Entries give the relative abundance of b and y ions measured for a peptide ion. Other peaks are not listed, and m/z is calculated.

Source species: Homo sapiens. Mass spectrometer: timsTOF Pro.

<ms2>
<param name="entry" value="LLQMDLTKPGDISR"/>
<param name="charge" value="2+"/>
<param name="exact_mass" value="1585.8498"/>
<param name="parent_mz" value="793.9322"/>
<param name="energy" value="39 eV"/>
<moz>355.234 375.235 490.262 547.283 601.301 644.336 714.385 772.431 815.433 873.479 943.528 986.563 1040.581 1101.590 1212.629 1232.630 1360.689</moz>
<rel>0.50 0.89 0.46 0.52 0.61 1.00 0.45 0.68 0.46 0.46 0.35 0.54 0.53 0.51 0.23 0.44 0.35</rel>
<ion>"b3+" "y3+" "y4+" "y5+" "b5+" "y6+" "b6+" "y7+" "b7+" "y8+" "b8+" "y9+" "b9+" "y10+" "b11+" "y11+" "y12+"</ion>
</ms2>

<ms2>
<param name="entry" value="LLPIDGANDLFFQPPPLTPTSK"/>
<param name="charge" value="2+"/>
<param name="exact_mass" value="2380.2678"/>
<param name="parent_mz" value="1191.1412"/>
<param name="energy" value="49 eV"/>
<moz>432.245 533.293 552.339 609.361 743.430 794.441 840.483 937.535 1022.552 1065.594 1169.620 1212.662 1316.688 1444.747</moz>
<rel>1.00 0.66 0.42 0.29 0.48 0.31 0.20 0.82 0.44 0.48 0.41 0.60 0.29 0.11</rel>
<ion>"y4+" "y5+" "b5+" "b6+" "y7+" "b8+" "y8+" "y9+" "b10+" "y10+" "b11+" "y11+" "b12+" "b13+"</ion>
</ms2>

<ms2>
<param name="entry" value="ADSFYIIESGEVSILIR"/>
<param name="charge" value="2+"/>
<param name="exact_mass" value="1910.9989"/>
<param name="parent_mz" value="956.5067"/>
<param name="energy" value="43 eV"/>
<moz>288.203 401.287 584.235 886.536 973.568 1215.694</moz>
<rel>0.70 0.62 0.51 1.00 0.57 0.85</rel>
<ion>"y2+" "y3+" "b5+" "y8+" "y9+" "y11+"</ion>
</ms2>